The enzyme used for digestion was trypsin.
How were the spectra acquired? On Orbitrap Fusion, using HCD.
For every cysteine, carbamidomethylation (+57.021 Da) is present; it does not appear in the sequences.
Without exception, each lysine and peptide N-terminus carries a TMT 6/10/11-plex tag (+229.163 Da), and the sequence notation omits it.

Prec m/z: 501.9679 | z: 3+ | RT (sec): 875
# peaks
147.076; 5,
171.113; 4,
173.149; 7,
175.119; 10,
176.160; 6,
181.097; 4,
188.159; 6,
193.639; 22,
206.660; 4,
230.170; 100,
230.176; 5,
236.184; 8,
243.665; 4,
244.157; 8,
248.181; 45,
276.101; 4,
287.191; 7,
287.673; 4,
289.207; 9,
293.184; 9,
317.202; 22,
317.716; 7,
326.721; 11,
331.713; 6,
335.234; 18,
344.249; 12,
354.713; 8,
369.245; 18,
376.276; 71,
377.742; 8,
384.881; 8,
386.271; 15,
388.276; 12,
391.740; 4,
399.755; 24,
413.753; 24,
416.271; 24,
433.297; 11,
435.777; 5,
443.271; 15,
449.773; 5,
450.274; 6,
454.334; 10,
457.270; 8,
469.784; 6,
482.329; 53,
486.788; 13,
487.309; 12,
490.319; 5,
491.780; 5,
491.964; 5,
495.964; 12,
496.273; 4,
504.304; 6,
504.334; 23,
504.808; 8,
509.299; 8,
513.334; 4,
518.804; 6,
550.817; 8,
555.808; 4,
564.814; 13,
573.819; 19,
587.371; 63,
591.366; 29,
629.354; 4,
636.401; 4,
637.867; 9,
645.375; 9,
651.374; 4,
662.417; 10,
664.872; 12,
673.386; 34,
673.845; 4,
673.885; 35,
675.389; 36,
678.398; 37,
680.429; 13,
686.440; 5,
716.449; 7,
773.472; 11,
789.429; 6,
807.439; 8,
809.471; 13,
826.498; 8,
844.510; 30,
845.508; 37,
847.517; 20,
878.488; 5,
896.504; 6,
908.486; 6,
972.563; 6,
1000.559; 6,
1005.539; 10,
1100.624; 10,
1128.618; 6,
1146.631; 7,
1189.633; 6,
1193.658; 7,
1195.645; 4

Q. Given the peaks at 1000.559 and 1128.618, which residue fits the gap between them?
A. Measured gap 128.059 versus residue mass 128.059: a match to glutamine (Q).

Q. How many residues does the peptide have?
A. Peptide length = 9 residues.

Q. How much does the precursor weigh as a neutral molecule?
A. 1502.882 Da = 3 × (m/z − 1.00728).

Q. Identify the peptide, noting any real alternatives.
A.
1. RLPTESSQK: confident, 99%

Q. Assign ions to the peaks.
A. [(193.639, "b1++"), (230.170, "intact tag"), (244.157, "y2-NH3++"), (287.673, "y3-NH3++"), (376.276, "y1"), (386.271, "b1"), (413.753, "b5++"), (457.270, "b6++"), (482.329, "b2-NH3"), (487.309, "y2-NH3"), (491.780, "b7-H2O++"), (495.964, "p-H2O+++"), (504.334, "y2"), (555.808, "b8-H2O++"), (564.814, "b8++"), (591.366, "y3"), (678.398, "y4"), (680.429, "b4-NH3"), (789.429, "y5-H2O"), (807.439, "y5"), (809.471, "b5-NH3"), (826.498, "b5"), (896.504, "b6-NH3"), (908.486, "y6"), (972.563, "a7"), (1000.559, "b7"), (1005.539, "y7"), (1100.624, "y8-H2O"), (1128.618, "b8")]